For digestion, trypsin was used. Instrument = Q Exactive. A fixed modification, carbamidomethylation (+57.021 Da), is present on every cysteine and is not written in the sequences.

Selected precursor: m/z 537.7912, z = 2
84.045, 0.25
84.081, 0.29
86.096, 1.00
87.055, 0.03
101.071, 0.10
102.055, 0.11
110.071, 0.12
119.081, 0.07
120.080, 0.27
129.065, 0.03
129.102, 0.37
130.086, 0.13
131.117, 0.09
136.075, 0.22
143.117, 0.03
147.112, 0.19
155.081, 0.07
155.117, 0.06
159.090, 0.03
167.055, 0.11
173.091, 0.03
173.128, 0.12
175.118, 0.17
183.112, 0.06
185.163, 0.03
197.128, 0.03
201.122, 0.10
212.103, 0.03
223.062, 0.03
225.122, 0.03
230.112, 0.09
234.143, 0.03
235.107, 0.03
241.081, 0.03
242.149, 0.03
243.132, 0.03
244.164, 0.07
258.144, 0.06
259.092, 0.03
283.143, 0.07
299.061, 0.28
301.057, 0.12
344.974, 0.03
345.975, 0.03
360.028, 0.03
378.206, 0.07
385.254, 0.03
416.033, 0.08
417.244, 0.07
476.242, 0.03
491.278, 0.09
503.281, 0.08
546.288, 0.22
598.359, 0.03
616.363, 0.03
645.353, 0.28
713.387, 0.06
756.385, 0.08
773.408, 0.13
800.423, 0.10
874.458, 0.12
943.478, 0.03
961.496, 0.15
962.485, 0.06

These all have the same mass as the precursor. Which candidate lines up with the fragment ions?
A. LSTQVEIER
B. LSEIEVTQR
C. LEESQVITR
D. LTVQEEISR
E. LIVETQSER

A - LSTQVEIER. Matched b and y ion counts: 8 for A, 4 for B, 3 for C, 2 for D and 2 for E.

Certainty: very strong
Interpreted peaks: y1 at 175.118, y3 at 417.244, y4 at 546.288, y5 at 645.353, y6 at 773.408, y7 at 874.458, y8 at 961.496, b2 at 201.122, y6-NH3 at 756.385, y6-H2O^2 at 378.206, y8-H2O at 943.478, b2-H2O at 183.112, a2 at 173.128, E-H2O immonium at 84.045, L/I immonium at 86.096, Q immonium at 101.071, E immonium at 102.055